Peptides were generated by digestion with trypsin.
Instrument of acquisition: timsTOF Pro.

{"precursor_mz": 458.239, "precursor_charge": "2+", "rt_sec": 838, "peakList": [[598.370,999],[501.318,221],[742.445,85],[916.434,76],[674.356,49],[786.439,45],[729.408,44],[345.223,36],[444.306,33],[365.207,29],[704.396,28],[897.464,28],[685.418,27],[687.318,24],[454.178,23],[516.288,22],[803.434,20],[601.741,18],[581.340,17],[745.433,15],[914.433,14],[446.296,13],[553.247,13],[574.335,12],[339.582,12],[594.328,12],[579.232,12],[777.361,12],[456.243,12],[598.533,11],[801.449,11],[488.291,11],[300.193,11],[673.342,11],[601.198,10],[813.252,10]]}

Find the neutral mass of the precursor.
By the relation M = (m/z − 1.00728) × 2, M is 914.463 Da.

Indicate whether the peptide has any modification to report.
None.

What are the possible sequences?
EGMPGVVAR 99%

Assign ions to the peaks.
345.223 is y3, 365.207 is y7^2, 454.178 is b5-H2O, 501.318 is y5, 553.247 is b6-H2O, 581.340 is y6-NH3, 598.370 is y6, 729.408 is y7, 786.439 is y8

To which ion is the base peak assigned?
m/z 598.370 corresponds to y6, i.e. the last 6 residues (PGVVAR), charge 1+.

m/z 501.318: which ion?
The ion y5 gives the peak at m/z 501.318; it corresponds to the last 5 residues (GVVAR), charge 1+.

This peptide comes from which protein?
Dynein-1, subspecies f (L914_13815, W2KQW1), residues 1191 to 1199 (other genes whose proteins hold it: 1).

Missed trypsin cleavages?
None present.